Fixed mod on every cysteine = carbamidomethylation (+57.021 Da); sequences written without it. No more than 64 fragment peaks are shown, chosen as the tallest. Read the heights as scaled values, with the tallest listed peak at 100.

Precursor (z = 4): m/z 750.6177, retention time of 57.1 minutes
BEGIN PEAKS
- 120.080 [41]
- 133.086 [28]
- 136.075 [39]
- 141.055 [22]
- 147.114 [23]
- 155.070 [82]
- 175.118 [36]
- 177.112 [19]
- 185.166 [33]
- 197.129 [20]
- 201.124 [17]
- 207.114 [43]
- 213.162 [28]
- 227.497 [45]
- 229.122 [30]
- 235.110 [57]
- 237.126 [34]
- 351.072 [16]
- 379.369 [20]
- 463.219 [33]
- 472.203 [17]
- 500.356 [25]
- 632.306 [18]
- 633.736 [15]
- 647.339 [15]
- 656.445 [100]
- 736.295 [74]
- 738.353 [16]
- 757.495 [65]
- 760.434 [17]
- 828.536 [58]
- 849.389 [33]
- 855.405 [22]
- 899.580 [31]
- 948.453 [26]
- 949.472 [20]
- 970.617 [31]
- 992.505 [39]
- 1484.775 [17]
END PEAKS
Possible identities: {"VLYAAELSQMQTQVSDTSVVLSMDNNR": "90%"}
Modifications: none
Chemical formula: C125H207N35O46S2
Mass error: +1.4 ppm
Intensity explained: 23%
Bond coverage: 7 of 26
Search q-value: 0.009
From protein: KRT4 protein (KRT4, A4IFP2)
Precursor neutral mass: 2998.442 Da
Stretches of unproven order: V1-L2, Y3-E6, S8-V19, S22-N26
Annotated peaks: immonium Y (136.08), y1 (175.12), a2 (185.17), b2 (213.16), b6 (647.34), y6 (736.30), b7 (760.43), y7 (849.39), y8 (948.45)

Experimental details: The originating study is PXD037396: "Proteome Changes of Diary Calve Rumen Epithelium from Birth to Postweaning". organism=Bos taurus. Recorded for this sample: strain: Holstein; material: rumen epithelium. Protease used: trypsin. Acquisition: HCD on Q Exactive HF.